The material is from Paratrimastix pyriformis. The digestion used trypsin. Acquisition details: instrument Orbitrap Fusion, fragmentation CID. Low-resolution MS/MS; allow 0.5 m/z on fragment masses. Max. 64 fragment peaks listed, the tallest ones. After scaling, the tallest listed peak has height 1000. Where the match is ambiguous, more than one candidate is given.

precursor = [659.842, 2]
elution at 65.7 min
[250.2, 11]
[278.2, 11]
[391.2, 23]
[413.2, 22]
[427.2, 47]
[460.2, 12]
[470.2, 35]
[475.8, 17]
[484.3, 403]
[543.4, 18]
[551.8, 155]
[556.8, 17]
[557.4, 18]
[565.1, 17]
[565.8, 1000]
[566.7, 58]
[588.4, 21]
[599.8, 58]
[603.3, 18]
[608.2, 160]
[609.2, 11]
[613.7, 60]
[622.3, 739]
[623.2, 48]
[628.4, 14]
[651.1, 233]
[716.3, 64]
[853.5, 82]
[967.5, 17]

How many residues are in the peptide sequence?
It contains 9 residues.

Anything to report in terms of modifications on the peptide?
Yes. Present: a TMT 6/10/11-plex tag on the N-terminus.

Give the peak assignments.
b2 at 460.2, b3 at 588.4, b4 at 716.3, b5 at 853.5, b5(2+) at 427.2, b6 at 967.5, b6(2+) at 484.3, b7(2+) at 565.8, b8(2+) at 622.3, parent-H2O(2+) at 651.1

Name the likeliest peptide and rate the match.
[+229.1629]-VMQQHNYIG
Probability: 99%
Lower-ranked matches: none close

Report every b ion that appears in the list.
b2, b3, b4, b5, b6, b7 and b8.